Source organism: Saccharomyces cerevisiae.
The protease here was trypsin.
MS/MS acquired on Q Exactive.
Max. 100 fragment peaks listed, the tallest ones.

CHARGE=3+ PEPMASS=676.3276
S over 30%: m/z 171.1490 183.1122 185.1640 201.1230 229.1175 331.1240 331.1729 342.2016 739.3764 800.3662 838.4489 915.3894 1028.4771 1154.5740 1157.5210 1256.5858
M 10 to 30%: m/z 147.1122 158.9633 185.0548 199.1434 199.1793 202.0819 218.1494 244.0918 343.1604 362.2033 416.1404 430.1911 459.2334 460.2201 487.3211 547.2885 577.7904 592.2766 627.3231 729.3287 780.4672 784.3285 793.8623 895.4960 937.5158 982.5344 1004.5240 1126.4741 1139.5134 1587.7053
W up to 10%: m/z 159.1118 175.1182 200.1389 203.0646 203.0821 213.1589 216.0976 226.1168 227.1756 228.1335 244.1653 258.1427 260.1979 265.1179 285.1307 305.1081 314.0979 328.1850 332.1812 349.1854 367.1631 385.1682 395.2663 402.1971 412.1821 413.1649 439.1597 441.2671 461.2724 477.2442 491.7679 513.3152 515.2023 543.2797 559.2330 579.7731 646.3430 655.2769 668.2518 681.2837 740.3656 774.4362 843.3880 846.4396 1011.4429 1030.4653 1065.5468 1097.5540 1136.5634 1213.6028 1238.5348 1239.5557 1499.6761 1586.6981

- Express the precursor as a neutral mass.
  First m/z − 1.00728, then × 3: 2025.961 Da.

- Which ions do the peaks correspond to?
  [(147.1122, "y1 +K"), (349.1854, "y2 +W(+15.99)"), (477.2442, "y3 +Q"), (592.2766, "y4 +D"), (729.3287, "y5 +H"), (800.3662, "y6 +A"), (915.3894, "y7 +D"), (1028.4771, "y8 +I"), (1157.5210, "y9 +E"), (1256.5858, "y10 +V"), (1499.6761, "y12 +NE"), (1586.6981, "y13 +S"), (793.8623, "y13^2"), (843.3880, "y14^2 +V"), (229.1175, "b2 +ID"), (342.2016, "b3 +I"), (441.2671, "b4 +V"), (331.1729, "y2-H2O"), (459.2334, "y3-H2O"), (460.2201, "y3-NH3"), (1011.4429, "y8-NH3"), (1139.5134, "y9-H2O"), (1239.5557, "y10-NH3"), (201.1230, "a2"), (328.1850, "int(DIV)"), (331.1240, "int(SNE)"), (343.1604, "int(NEV)"), (430.1911, "int(VSNE)")]

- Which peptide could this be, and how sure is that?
  IDIVSNEVEIDAHDQW(+15.99)K
How sure: 0.90

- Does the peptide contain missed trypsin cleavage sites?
  Missed sites: 0.

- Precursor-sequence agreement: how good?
  Referenced to the computed m/z of 676.3287, the error is -1.7 ppm.